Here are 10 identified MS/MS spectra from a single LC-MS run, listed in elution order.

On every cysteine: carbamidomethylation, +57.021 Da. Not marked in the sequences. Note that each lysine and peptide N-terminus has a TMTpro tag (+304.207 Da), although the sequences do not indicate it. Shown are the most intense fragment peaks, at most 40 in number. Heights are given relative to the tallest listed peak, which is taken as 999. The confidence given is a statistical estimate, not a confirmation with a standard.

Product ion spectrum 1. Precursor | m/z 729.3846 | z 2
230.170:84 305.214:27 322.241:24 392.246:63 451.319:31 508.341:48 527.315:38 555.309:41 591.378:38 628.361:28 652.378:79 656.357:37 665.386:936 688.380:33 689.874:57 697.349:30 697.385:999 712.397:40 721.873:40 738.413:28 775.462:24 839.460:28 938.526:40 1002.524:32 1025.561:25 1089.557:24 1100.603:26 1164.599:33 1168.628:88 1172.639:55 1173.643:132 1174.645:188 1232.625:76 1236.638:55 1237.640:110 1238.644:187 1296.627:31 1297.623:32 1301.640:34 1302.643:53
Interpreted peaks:
intact tag 305.214
b1 392.246
y1 451.319
y2 508.341
a2 527.315
b2 555.309
y3-CH4SO 591.378
a3 628.361
b3 656.357
prec-CH4SO++ 697.385
y4-CH4SO 738.413
y5-CH4SO 839.460
y6-CH4SO 1002.524
Potential peptides:
1. SYTM[Oxidation]M[Oxidation]GK - probable

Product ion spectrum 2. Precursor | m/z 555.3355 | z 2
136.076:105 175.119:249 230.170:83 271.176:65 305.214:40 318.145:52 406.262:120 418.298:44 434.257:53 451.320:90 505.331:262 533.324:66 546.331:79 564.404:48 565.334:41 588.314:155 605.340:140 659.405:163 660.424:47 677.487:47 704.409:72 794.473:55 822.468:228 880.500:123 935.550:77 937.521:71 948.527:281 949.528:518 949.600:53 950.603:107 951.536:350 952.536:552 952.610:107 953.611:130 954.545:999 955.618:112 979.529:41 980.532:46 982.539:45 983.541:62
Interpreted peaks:
immonium Y 136.076
y1 175.119
y2-NH3 271.176
intact tag 305.214
internal PGY 318.145
b1 406.262
b2 505.331
prec-H2O++ 546.331
y5-NH3 588.314
y5 605.340
b4 659.405
y6 704.409
a5 794.473
b5 822.468
b6 935.550
Potential peptides:
1. TVPGYLR - secure

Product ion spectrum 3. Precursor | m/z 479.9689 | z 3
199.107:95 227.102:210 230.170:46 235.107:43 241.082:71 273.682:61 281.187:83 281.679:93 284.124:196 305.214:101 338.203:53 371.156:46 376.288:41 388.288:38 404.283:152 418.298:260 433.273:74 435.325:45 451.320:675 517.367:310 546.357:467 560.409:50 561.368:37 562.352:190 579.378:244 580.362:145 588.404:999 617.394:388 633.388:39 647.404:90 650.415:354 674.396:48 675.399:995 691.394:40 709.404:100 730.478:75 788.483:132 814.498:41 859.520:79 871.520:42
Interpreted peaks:
y2-NH3++ 281.679
intact tag 305.214
b1 418.298
y1 451.320
b2 546.357
y2-H2O 561.368
y2-NH3 562.352
y2 579.378
y3-NH3 633.388
a3 647.404
y3 650.415
b3 675.399
b4 788.483
b5 859.520
Potential peptides:
1. LQEIAQK - probable
2. LQELAQK - outside chance
The sequence fits with Ile and with Leu.

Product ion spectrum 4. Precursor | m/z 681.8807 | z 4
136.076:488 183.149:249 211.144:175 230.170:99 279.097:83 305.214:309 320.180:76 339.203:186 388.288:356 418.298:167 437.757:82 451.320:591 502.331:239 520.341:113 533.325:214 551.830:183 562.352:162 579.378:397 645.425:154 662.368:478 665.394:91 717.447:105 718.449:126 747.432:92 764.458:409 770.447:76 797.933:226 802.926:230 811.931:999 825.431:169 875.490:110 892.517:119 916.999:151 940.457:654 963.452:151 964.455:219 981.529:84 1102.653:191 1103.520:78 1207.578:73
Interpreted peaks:
immonium Y 136.076
internal PI-CO 183.149
internal PI 211.144
internal YD 279.097
intact tag 305.214
internal PIQ 339.203
b1 418.298
y1 451.320
internal SK-H2O 502.331
internal SK 520.341
b2 533.325
y7++ 551.830
y2-NH3 562.352
y2 579.378
b3 662.368
y4-NH3 747.432
y4 764.458
b8-H2O++ 802.926
b8++ 811.931
b4 825.431
y5-NH3 875.490
y5 892.517
b10++ 916.999
b5 940.457
y7 1102.653
b6 1103.520
Potential peptides:
1. IDEYDYSKPIQGQQK - secure

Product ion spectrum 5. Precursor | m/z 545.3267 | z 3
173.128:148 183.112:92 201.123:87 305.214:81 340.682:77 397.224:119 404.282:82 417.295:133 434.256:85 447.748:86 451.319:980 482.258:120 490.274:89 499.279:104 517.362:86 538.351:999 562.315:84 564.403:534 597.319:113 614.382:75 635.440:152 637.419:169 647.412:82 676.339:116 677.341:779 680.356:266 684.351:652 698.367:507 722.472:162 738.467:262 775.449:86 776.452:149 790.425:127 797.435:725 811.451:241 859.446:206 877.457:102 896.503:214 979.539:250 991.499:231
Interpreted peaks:
intact tag 305.214
b1 434.256
y1 451.319
y2 564.403
b2 597.319
y3 635.440
b3-H2O 680.356
b3 698.367
y4 722.472
b4 811.451
Potential peptides:
1. EYTLTSALK - secure
Another precursor seems to contribute: YTDLVTVSK/3 at m/z 545.33, with y2 538.351, y3 637.419, b3 684.351, y4 738.467, b4 797.435, b5 896.503

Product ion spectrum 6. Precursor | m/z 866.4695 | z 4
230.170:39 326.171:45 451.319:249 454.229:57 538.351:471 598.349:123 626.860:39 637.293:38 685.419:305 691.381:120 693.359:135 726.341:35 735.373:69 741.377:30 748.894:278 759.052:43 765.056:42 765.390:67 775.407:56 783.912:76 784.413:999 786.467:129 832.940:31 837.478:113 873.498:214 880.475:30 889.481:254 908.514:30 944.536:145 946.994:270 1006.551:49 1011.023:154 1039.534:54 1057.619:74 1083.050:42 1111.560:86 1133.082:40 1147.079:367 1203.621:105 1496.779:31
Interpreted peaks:
internal PLD 326.171
y1 451.319
internal PLDQ 454.229
y2 538.351
b5++ 598.349
b6++ 626.860
y3 685.419
b7++ 691.381
b8++ 748.894
b9-H2O++ 775.407
b9++ 784.413
y4 786.467
b10++ 832.940
y5 873.498
b11-H2O++ 880.475
b11++ 889.481
y6 944.536
b12++ 946.994
b13++ 1011.023
b14++ 1039.534
y7 1057.619
b15++ 1083.050
b16++ 1111.560
b17++ 1147.079
b18++ 1203.621
b8 1496.779
Potential peptides:
1. SQENKGEDAPLDQGSGAILASTFSK - secure

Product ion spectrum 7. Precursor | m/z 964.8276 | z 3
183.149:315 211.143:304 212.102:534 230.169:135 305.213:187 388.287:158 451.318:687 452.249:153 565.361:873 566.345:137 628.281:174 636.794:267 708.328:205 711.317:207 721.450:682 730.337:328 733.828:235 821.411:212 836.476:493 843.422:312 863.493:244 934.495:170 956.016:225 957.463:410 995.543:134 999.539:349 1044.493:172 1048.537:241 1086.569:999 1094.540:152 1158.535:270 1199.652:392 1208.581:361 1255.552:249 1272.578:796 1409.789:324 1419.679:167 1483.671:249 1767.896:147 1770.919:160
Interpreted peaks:
internal PI-CO 183.149
internal PI 211.143
internal NP 212.102
intact tag 305.213
y1 451.318
b1 452.249
y2 565.361
y4 721.450
b3 730.337
y5 836.476
b4 843.422
b5 957.463
y6 999.539
b6 1044.493
y7 1086.569
b7-CH4SO 1094.540
b7 1158.535
y8 1199.652
b8-CH4SO 1208.581
b8-NH3 1255.552
b8 1272.578
y10 1409.789
b10-CH4SO 1419.679
b10 1483.671
Potential peptides:
1. M[Oxidation]YDLNSNNPNPIISYDGVNK - secure

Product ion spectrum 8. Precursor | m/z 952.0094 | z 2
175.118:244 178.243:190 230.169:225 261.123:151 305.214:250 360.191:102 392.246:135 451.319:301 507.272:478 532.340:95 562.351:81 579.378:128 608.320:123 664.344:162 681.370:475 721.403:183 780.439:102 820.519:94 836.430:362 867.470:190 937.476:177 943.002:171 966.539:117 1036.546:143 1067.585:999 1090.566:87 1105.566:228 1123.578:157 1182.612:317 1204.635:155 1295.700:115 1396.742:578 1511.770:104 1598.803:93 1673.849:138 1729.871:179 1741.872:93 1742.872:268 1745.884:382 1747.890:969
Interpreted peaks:
y1 175.118
internal PY 261.123
intact tag 305.214
internal VPY 360.191
b1 392.246
b2 507.272
b3 608.320
y5-NH3 664.344
y5 681.370
b4 721.403
y6 780.439
b5 836.430
y7 867.470
b6 937.476
prec-H2O++ 943.002
y8 966.539
b7 1036.546
y9 1067.585
b8-H2O 1105.566
b8 1123.578
y10 1182.612
b9-H2O 1204.635
y11 1295.700
y12 1396.742
y13 1511.770
Potential peptides:
1. SDTIDTVSVPYVFR - secure

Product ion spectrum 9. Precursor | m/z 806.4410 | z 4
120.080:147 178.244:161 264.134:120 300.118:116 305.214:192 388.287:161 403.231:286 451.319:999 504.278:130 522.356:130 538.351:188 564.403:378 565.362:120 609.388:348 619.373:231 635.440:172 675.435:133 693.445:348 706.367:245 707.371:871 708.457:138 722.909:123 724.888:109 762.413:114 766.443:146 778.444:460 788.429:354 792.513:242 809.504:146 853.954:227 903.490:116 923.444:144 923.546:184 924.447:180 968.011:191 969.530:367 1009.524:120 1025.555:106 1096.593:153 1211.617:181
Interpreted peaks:
immonium F 120.080
intact tag 305.214
y4++ 403.231
y1 451.319
b11++ 722.909
y4-NH3 788.429
b13++ 853.954
b14++ 903.490
b15++ 968.011
b6 969.530
Potential peptides:
1. LDGHELPPPIAFDVEAPTTLPPCK - probable

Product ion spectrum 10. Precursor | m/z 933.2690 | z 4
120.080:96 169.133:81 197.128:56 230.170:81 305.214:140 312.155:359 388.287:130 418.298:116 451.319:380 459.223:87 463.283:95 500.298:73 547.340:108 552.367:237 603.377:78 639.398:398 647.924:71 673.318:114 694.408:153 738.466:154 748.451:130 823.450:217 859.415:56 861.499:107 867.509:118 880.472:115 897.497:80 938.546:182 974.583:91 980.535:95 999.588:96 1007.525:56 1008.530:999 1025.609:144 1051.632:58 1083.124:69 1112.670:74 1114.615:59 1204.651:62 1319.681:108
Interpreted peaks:
immonium F 120.080
internal PV-CO 169.133
internal PV 197.128
intact tag 305.214
internal PVD 312.155
b1 418.298
y1 451.319
internal PVDF 459.223
b2 547.340
y2 552.367
y3 639.398
internal PVDFVD 673.318
b3 694.408
y4 738.466
b4 823.450
y5 867.509
b5 880.472
y6 938.546
a6 980.535
internal PNKQNL 999.588
b6 1008.530
y13++ 1025.609
y7 1051.632
y14++ 1083.124
b8 1204.651
b9 1319.681
Potential peptides:
1. IEFEGQPVDFVDPNKQNLIAEVSTK - secure

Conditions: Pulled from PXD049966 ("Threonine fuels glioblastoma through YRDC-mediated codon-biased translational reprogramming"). The biological material was derived from Homo sapiens. Recorded for this sample: strain: GSC456; material: glioblastoma stem cells; health: glioblastoma; fraction: 04. Protease for the digest: trypsin. MS2 spectra: HCD, acquired on Orbitrap Fusion Lumos.